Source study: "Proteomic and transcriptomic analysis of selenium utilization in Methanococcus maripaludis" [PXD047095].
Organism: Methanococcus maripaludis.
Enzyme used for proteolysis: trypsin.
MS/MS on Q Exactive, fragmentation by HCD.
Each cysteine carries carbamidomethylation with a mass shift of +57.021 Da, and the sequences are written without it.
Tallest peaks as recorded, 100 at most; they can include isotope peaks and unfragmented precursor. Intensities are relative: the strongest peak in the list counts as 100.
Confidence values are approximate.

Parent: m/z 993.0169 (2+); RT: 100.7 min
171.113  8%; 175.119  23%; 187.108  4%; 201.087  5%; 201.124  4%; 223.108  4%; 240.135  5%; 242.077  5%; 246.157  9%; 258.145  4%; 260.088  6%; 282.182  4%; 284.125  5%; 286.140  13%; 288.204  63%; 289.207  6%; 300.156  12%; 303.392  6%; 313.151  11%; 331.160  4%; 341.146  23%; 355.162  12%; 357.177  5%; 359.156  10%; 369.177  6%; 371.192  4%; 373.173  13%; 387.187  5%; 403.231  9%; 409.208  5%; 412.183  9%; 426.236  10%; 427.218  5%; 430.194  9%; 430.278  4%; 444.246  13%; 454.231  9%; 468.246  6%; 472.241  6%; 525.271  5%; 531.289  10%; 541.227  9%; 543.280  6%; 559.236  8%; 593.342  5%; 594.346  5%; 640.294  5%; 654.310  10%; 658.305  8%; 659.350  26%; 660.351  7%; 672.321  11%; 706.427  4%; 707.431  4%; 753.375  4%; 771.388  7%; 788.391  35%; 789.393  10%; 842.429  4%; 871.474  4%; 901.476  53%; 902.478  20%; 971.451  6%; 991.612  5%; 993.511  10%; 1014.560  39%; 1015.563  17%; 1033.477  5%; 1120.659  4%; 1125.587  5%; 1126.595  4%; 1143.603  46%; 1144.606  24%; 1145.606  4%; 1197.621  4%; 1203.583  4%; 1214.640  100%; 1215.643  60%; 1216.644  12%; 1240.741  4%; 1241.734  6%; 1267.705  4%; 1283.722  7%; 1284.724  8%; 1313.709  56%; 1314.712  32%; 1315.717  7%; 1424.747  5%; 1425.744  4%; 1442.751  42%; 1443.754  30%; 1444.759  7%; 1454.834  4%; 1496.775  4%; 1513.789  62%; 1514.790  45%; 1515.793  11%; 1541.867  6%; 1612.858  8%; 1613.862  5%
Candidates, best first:
  IGDSVAEVAEILEQQDIR	99%
Chemical formula: C84H141N23O32
Calculated mass: 1984.0113 Da
Precursor mass error: +4.0 ppm
Backbone bonds with an ion: 16 of 17
Neutral mass: 1984.019 Da
Peptide ends: one end was not made by the enzyme
Fragment ions:
m/z 1214.64: y10
m/z 288.20: y2
m/z 1513.79: y13
m/z 1215.64: y10 isotope
m/z 1313.71: y11
m/z 901.48: y7
m/z 1143.60: y9
m/z 1514.79: y13 isotope
m/z 1442.75: y12
m/z 1014.56: y8
m/z 788.39: y6
m/z 1314.71: y11 isotope
m/z 1443.75: y12 isotope
m/z 659.35: y5
m/z 1144.61: y9 isotope
m/z 175.12: y1
m/z 902.48: y7 isotope
m/z 1015.56: y8 isotope
m/z 444.25: a5
m/z 286.14: b3
m/z 373.17: b4
m/z 1216.64: y10 2nd isotope
m/z 300.16: internal-VAE
m/z 355.16: b4-H2O
m/z 1515.79: y13 2nd isotope
m/z 672.32: b7
m/z 654.31: b7-H2O
m/z 359.16: internal-GDSV
m/z 789.39: y6 isotope
m/z 531.29: y4
m/z 403.23: y3
m/z 454.23: b5-H2O
m/z 171.11: b2
m/z 1612.86: y14
m/z 1315.72: y11 2nd isotope
m/z 771.39: b8
m/z 660.35: y5 isotope
m/z 1444.76: y12 2nd isotope
m/z 260.09: internal-GDS
m/z 289.21: y2 isotope
m/z 472.24: b5
m/z 543.28: b6
m/z 1613.86: y14 isotope
m/z 242.08: internal-GDS-H2O
m/z 201.09: internal-AE
m/z 1424.75: y12-H2O
m/z 357.18: internal-QDI
m/z 525.27: b6-H2O
m/z 1125.59: y9-H2O
m/z 387.19: internal-SVAE
m/z 842.43: b9
m/z 258.15: a3
m/z 371.19: internal-LEQ
m/z 1425.74: y12-H2O isotope
m/z 753.38: b8-H2O
m/z 187.11: internal-SV
m/z 1496.78: y13-NH3
m/z 1126.60: y9-H2O isotope
m/z 1145.61: y9 2nd isotope